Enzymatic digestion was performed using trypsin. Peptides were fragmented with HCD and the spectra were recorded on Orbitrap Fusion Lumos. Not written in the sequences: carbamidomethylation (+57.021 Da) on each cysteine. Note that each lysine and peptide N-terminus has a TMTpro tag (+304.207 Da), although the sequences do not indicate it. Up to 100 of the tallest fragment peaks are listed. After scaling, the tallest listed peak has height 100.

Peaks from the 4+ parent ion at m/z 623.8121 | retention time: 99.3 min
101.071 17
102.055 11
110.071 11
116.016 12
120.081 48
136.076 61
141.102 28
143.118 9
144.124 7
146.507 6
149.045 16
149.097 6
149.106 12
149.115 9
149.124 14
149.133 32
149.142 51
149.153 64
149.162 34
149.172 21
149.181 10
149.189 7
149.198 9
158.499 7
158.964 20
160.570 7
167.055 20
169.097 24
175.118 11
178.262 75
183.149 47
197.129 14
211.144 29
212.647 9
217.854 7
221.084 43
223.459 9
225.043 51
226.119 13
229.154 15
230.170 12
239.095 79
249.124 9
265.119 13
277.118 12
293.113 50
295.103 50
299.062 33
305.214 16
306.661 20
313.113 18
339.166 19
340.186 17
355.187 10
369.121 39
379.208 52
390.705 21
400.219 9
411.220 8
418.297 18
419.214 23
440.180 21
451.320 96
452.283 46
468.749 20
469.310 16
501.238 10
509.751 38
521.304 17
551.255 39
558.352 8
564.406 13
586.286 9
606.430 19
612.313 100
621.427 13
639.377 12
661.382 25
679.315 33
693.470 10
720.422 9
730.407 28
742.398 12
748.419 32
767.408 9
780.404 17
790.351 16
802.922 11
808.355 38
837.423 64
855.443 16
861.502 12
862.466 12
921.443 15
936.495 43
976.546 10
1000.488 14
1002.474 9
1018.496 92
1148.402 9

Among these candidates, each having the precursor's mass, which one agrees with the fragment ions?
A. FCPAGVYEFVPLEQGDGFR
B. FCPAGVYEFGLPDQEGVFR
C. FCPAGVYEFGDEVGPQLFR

Candidate A. The matched b and y ions number 13 for A, 6 for B and 6 for C.

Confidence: confident
Peaks accounted for: {"101.071": "Imm-Q", "102.055": "Imm-E", "120.081": "Imm-F", "136.076": "Imm-Y", "175.118": "y1", "226.119": "internal-PAG", "305.214": "whole tag", "340.186": "internal-PLE", "379.208": "y3", "440.180": "internal-YEF", "452.283": "b1", "501.238": "y9-NH3²⁺", "509.751": "y9²⁺", "551.255": "y5", "612.313": "b2", "679.315": "y6", "780.404": "b4", "790.351": "y7-H2O", "808.355": "y7", "837.423": "b5", "921.443": "y8", "936.495": "b6", "1000.488": "y9-H2O", "1018.496": "y9"}
Another precursor seems to contribute: INESIGQGDLSELPELHALTAGLK, charge 5, m/z 623.55; its peaks: y1 451.320, y2 564.406, y3 621.427, b3 661.382, b4 748.419, b5 861.502